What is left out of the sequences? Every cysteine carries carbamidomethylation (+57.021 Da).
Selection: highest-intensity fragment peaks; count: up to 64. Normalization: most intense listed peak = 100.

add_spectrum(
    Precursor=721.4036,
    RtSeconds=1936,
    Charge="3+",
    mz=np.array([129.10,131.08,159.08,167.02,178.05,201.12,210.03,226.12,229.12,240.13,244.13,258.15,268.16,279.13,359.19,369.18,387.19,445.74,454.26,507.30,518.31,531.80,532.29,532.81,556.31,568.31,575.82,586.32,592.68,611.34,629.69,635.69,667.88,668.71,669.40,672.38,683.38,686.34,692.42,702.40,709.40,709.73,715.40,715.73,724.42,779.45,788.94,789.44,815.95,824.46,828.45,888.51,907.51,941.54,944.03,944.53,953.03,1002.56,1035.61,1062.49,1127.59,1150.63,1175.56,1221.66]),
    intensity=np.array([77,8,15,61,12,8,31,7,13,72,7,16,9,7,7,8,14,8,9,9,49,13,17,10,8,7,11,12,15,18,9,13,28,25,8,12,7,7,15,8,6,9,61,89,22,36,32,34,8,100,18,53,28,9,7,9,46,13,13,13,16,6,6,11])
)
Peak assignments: {"y4": 507.30, "y6 +GK": 692.42, "y7 +S": 779.45, "y8 +Q": 907.51, "y8(2+)": 454.26, "y9 +K": 1035.61, "y9(2+)": 518.31, "y10 +D": 1150.63, "y10(2+)": 575.82, "y11 +A": 1221.66, "y11(2+)": 611.34, "y12(2+) +I": 667.88, "y13(2+) +I": 724.42, "y14(2+) +E": 788.94, "y15(2+) +A": 824.46, "y16(2+) +K": 888.51, "y17(2+) +E": 953.03, "y17(3+)": 635.69, "y18(2+) +V": 1002.56, "y18(3+)": 668.71, "y19(3+) +T": 702.40, "b2 +GT": 159.08, "b3 +V": 258.15, "b4 +E": 387.19, "b6 +KA": 586.32, "b8 +EI": 828.45, "b9 +I": 941.54, "b11 +AD": 1127.59, "y8-NH3(2+)": 445.74, "y15-NH3(2+)": 815.95, "y17-H2O(2+)": 944.03, "y17-NH3(2+)": 944.53, "b3-H2O": 240.13, "b4-H2O": 369.18, "b6-H2O": 568.31, "b13-H2O(2+)": 683.38, "a2": 131.08, "a4": 359.19, "precursor-H2O(3+)": 715.40, "precursor-NH3(3+)": 715.73, "internal TV": 201.12, "internal VE": 229.12, "internal DK": 244.13, "y14(2+)+i": 789.44}
Call: GTVEKAEIIADKQSGKKRGF
Confidence: confident, 99%
Theoretical neutral mass: 2161.1855 Da
Explained intensity: 75%
Bond coverage: 15 of 19
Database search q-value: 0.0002
Species: Homo sapiens
Measured neutral mass: 2161.189 Da

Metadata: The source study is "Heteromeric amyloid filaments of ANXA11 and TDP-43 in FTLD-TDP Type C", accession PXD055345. The origin of the sample is Homo sapiens. Sarkosyl-insoluble filaments were extracted from cortex of individuals with FTLD-TDP Type C and analysed by chymotryptic peptide mass spectrometry. The aim was to identify the proteins that make up the filaments, including ANXA11 together with TDP-43. Runs are STAGE-tip peptide fractions from two individuals. The digestion used chymotrypsin. The instrument was Q Exactive Plus, and the fragmentation method was HCD.